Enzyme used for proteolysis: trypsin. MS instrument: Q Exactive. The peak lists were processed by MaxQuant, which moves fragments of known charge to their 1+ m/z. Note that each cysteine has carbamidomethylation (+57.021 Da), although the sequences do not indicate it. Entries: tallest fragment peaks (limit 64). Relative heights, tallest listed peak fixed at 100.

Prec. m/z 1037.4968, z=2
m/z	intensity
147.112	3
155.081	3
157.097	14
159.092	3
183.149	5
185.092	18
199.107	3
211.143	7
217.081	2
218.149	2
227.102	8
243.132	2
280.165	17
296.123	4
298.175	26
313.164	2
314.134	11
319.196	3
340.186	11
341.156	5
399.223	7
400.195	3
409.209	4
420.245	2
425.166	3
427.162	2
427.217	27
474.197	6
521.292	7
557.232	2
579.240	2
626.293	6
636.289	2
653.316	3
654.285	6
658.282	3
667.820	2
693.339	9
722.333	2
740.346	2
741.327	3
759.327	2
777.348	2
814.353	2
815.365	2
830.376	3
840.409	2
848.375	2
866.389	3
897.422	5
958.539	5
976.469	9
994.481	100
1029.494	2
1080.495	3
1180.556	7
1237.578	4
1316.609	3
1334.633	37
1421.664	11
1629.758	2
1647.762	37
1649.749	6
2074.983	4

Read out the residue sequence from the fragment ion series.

A precursor at m/z 1037.4968 with charge 2+ means a neutral mass of 2072.979 Da.

Reading from the C-terminal end, the y series starts at water plus a proton (19.018):
y1 147.112: +128.094 = K
y2 218.149: +71.037 = A
y3 319.196: +101.047 = T
y4 420.245: +101.049 = T
y5 521.292: +101.047 = T
y7 693.339: +172.047 = a gap consistent with D + G
y8 840.409: +147.070 = F
y9 897.422: +57.013 = G
y10 994.481: +97.059 = P
y11 1180.556: +186.075 = W
y12 1237.578: +57.022 = G
y13 1334.633: +97.055 = P
y14 1421.664: +87.031 = S
y16 1647.762: +226.098 = a gap consistent with E + P
Subtracting the last y ion from MH+: 426.22 = a stretch that the mass alone does not identify

b series from the N-terminal end, starting value H+ (1.007):
b2 185.092: +184.085 = a gap consistent with P + S
b3 298.175: +113.083 = L/I
b4 427.217: +129.042 = E
b6 653.316: +226.099 = a gap consistent with E + P
b7 740.346: +87.030 = S
b(n) 1080.495: +340.149 = a stretch that the mass alone does not identify

From these steps alone: (184.085 Da)LE(226.099 Da)SPGWPGF(172.047 Da)TTTAK. L = Leu or Ile.

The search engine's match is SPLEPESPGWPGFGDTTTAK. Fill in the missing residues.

184.085 = SP (calculated 184.085)
226.099 = PE (calculated 226.095)
172.047 = GD (calculated 172.048)
The whole peptide comes to 2072.969 Da, against 2072.979 measured.

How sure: confident
Peaks accounted for: [(147.112, "y1"), (155.081, "int PG"), (157.097, "a2"), (159.092, "immonium W"), (183.149, "int PL-28"), (185.092, "b2"), (199.107, "int EP-28"), (211.143, "int PL"), (217.081, "int ES"), (218.149, "y2"), (227.102, "int EP"), (243.132, "int LE"), (280.165, "b3-18"), (296.123, "int PES-18"), (298.175, "b3"), (314.134, "int PES"), (319.196, "y3"), (340.186, "int PLE"), (399.223, "a4"), (409.209, "b4-18"), (420.245, "y4"), (427.217, "b4"), (474.197, "int PGFGD"), (521.292, "y5"), (653.316, "b6"), (654.285, "int PESPGW"), (667.820, "y13^2"), (693.339, "y7"), (722.333, "b7-18"), (740.346, "b7"), (840.409, "y8"), (897.422, "y9"), (976.469, "y10-18"), (994.481, "y10"), (1080.495, "b10"), (1180.556, "y11"), (1237.578, "y12"), (1334.633, "y13"), (1421.664, "y14"), (1629.758, "y16-18"), (1647.762, "y16")]